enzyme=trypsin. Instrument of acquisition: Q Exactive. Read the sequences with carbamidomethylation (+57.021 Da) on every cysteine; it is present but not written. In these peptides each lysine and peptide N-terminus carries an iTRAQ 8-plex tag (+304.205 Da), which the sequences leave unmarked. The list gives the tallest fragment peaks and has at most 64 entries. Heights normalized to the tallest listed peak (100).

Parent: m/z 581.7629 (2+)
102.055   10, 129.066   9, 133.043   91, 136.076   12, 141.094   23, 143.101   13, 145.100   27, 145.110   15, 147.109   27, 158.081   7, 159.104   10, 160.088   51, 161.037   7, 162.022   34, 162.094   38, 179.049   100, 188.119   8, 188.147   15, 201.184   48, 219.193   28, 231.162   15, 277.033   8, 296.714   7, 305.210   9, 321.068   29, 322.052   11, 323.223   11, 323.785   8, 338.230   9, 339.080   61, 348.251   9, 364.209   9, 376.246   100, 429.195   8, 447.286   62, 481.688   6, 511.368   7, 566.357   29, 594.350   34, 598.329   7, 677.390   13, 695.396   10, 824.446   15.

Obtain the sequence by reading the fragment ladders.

The precursor has m/z 581.7629 and charge 2+, which gives a neutral mass of 1161.511 Da.

b series from the N-terminal end, starting value H+ (1.007):
b1 376.246: +375.239 = A with the terminal +304.21
b2 447.286: +71.040 = A
b3 594.350: +147.064 = F
b4 695.396: +101.046 = T
b5 824.446: +129.050 = E
From: last b ion; to: whole peptide (MH+ - H2O); difference: 320.06 = a mass that would fit C(+57.02) + C(+57.02)

That gives AAFTE<gap 320.06>; these steps do not settle the rest.

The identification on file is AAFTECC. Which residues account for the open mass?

C(cam)C(cam) weighs 320.061, for the gap of 320.06.
Peptide mass: 1161.510 Da (calculated).

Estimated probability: 99%
Fragment ions:
179.049,y1
376.246,b1
133.043,imm(C(cam))
447.286,b2
339.080,y2
594.350,b3
321.068,y2-H2O
566.357,a3
824.446,b5
677.390,b4-H2O
102.055,imm(E)
695.396,b4
348.251,a1
305.210,whole tag
161.037,y1-H2O